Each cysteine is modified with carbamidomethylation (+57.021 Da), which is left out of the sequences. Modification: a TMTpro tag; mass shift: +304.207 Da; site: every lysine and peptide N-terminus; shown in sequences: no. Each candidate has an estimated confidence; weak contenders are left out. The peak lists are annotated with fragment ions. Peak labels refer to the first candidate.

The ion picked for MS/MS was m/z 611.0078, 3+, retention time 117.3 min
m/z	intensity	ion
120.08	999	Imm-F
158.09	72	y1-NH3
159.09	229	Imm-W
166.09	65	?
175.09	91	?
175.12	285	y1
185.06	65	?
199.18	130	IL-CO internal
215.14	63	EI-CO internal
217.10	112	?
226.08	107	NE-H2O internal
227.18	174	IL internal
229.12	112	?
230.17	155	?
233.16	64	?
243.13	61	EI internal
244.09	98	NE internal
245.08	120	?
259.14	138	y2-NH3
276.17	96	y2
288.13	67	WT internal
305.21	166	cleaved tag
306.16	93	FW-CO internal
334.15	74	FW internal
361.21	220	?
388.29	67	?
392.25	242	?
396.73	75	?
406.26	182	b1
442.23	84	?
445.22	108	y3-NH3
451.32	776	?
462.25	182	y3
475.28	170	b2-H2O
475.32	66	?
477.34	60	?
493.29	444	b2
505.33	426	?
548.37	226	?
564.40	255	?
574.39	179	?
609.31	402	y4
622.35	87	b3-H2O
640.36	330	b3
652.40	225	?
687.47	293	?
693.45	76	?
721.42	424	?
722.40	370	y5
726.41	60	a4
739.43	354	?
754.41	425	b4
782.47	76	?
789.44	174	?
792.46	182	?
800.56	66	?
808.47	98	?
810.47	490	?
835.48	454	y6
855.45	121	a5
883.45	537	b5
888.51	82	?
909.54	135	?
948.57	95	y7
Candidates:
* TSFNEILLFWTR - very strong
Modified residues: only the fixed ones
Calculated monoisotopic mass: 1830.0001 Da
Mass error: +0.8 ppm
Bond coverage: 11 of 11
Source protein: C-reactive protein (Crp, P48199)
Residues: 75-86
Protein's organism: Rattus norvegicus
Precursor neutral mass: 1830.002 Da
Residues the ladder does not order: none
Further peaks fit a co-eluting peptide: SIFSAVLDELK, 3+, precursor 610.70. Ions: y1 = 451.32; b2 = 505.33; y2 = 564.40; b3 = 652.40; y3 = 693.45; b4 = 739.43; y4 = 808.47; b5 = 810.47; b6 = 909.54

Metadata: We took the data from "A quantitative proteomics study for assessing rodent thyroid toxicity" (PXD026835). Source organism: Rattus norvegicus. Experimental condition: strain: Wistar (RjHan:WI), male; material: liver; fraction: 1. Digested with trypsin. Instrument used: Q Exactive HF. Fragmentation used: HCD.